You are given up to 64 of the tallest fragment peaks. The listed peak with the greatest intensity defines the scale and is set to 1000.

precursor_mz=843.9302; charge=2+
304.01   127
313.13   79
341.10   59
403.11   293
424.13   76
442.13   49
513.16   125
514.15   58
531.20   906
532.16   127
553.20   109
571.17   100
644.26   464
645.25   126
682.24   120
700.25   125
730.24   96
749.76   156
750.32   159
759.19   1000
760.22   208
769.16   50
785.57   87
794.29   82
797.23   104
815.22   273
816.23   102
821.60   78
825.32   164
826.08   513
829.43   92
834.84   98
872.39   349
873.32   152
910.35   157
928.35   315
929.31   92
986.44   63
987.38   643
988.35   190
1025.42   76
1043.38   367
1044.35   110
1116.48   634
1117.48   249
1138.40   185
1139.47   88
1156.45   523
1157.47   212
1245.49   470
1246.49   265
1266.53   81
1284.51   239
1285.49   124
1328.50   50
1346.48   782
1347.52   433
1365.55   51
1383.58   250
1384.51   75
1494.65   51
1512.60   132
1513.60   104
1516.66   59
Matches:
1. VAGLTEEDLDIQVER - very high
Mods: none; Elemental formula: C71H119N19O28; Theoretical neutral mass: 1685.8472 Da; Bonds covered: 14 of 14; Neutral mass: 1685.846 Da; Order not shown by the fragments: none
Peaks accounted for: [(759.19, "y6"), (531.20, "y4"), (1346.48, "y11"), (987.38, "y8"), (1116.48, "y9"), (1156.45, "b11"), (1245.49, "y10"), (644.26, "y5"), (1347.52, "y11 13C"), (1043.38, "b10"), (872.39, "y7"), (928.35, "b9"), (403.11, "y3"), (815.22, "b8"), (1246.49, "y10 13C"), (1383.58, "b13"), (1117.48, "y9 13C"), (1284.51, "b12"), (1157.47, "b11 13C"), (760.22, "y6 13C"), (988.35, "y8 13C"), (1138.40, "b11-18"), (910.35, "b9-18"), (749.76, "y13-18(2+)"), (873.32, "y7 13C"), (1512.60, "b14"), (532.16, "y4 13C"), (304.01, "y2"), (645.25, "y5 13C"), (513.16, "y4-18"), (700.25, "b7"), (1285.49, "b12 13C"), (682.24, "b7-18"), (1044.35, "b10 13C"), (553.20, "b6-18"), (797.23, "b8-18"), (1513.60, "b14 13C"), (816.23, "b8 13C"), (571.17, "b6"), (834.84, "parent-18(2+)"), (730.24, "y12(2+)"), (929.31, "b9 13C"), (1139.47, "b11-18 13C"), (794.29, "y14(2+)"), (1266.53, "b12-18"), (313.13, "a4"), (424.13, "b5-18"), (1025.42, "b10-18"), (1384.51, "b13 13C"), (341.10, "b4"), (1516.66, "y13"), (1494.65, "b14-18"), (1365.55, "b13-18"), (1328.50, "y11-18"), (442.13, "b5")]

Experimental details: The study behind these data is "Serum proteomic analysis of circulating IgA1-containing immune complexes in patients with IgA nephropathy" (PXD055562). Sample details: organism: Homo sapiens; material: blood serum; extract: polymeric IgA1 fraction. Protease for the digest: trypsin. The spectra were recorded on LTQ Orbitrap Velos. Fragment tolerance: 0.5 m/z.